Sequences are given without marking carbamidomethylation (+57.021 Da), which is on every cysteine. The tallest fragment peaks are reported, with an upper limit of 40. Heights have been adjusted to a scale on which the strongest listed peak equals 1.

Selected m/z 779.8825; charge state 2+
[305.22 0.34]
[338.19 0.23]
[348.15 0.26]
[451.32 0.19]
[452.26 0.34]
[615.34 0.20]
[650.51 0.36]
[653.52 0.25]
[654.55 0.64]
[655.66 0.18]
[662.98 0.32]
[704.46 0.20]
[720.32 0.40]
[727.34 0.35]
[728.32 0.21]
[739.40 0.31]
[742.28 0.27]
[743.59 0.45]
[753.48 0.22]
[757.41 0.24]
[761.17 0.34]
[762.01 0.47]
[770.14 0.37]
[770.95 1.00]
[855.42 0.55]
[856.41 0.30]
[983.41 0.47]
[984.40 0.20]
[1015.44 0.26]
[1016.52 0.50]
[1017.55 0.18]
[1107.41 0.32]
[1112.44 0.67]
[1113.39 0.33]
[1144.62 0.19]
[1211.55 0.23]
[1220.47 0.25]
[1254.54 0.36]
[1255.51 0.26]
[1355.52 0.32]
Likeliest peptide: SFLVEQAGGM(ox)AFTGK
Conf.: 99%
Runners-up: none close
Species: Ceratopteris richardii; Cleavage: one end was not made by the enzyme
Assigned peaks:
mz,ion
305.22,y3
348.15,b3
452.26,y4
662.98,y13²⁺
704.46,b6
727.34,y7
728.32,y7 iso1
757.41,b7-H2O
770.95,precursor-H2O²⁺
855.42,y9
856.41,y9 iso1
983.41,y10
984.40,y10 iso1
1107.41,b11
1112.44,y11
1113.39,y11 iso1
1211.55,y12
1254.54,b12
1255.51,b12 iso1
1355.52,b13

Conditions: The material is from Ceratopteris richardii. Conditions of this sample: run type: fraction series; material: frond extract; extract: native extract, size exclusion chromatography. Proteolysis was carried out with trypsin. Measured on Orbitrap Fusion. Fragments were measured at unit resolution, so match them within 0.5 m/z.